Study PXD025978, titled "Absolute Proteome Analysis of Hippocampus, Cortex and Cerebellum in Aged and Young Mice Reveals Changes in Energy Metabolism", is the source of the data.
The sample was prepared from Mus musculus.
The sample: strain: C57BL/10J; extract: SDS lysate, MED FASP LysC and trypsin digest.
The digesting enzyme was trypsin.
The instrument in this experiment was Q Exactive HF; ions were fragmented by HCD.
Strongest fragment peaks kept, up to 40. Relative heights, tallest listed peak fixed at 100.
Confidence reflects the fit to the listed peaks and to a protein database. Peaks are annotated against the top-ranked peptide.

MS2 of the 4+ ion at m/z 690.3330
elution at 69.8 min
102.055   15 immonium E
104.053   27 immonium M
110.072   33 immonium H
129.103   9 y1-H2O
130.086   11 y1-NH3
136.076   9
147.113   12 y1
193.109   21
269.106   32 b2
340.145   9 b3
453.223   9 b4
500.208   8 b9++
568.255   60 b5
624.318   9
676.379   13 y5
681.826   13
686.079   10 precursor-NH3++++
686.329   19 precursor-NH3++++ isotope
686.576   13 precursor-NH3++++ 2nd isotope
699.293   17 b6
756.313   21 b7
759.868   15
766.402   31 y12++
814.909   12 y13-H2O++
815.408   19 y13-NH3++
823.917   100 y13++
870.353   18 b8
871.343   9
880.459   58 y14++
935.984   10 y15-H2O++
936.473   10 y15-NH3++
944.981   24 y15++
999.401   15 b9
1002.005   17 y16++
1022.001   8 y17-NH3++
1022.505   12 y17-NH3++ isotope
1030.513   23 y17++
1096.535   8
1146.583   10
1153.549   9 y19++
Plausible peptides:
* HMALDMGNEIDTQNRQIDRIMEK - very high
Modifications: none
Calculated monoisotopic mass: 2757.2997 Da
Mass error: +1.2 ppm
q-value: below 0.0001
Stretches of unproven order: H1-M2, T12-D18, R19-E22